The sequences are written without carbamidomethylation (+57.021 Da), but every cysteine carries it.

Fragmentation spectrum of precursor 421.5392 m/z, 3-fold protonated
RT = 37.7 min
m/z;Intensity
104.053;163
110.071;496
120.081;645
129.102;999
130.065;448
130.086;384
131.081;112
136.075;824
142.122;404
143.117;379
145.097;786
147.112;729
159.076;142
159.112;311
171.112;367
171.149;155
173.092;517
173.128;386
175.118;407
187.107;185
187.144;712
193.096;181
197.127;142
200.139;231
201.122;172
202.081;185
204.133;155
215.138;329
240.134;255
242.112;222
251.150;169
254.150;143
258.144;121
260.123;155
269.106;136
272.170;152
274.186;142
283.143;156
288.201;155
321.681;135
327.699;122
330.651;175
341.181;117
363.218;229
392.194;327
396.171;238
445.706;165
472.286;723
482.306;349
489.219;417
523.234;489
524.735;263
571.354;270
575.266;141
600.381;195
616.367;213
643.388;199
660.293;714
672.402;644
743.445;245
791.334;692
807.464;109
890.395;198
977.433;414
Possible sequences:
1. ITASVMHMGGMK | 99%
PTMs: none | Molecular formula: C52H91N15O15S3 | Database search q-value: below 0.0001 | Order not shown by the fragments: G9-M11
Peak annotations: [(104.053, "imm M"), (110.071, "imm H"), (129.102, "y1-H2O"), (130.086, "y1-NH3"), (147.112, "y1"), (187.144, "a2"), (197.127, "b2-H2O"), (215.138, "b2"), (240.134, "ASV-H2O internal"), (242.112, "TAS-H2O internal"), (258.144, "ASV internal"), (260.123, "TAS internal"), (330.651, "y6^2"), (392.194, "y4"), (396.171, "y7^2"), (445.706, "y8^2"), (489.219, "y9^2"), (523.234, "y5"), (524.735, "y10^2"), (575.266, "y11^2"), (660.293, "y6"), (791.334, "y7"), (890.395, "y8"), (977.433, "y9")]

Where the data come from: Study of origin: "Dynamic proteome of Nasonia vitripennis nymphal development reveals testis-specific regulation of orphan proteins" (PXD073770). The sample analysed here came from Nasonia vitripennis. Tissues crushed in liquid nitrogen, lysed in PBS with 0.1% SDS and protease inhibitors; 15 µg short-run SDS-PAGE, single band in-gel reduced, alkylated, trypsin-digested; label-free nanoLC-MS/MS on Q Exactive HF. Protease: trypsin. The instrument in this experiment was Q Exactive HF.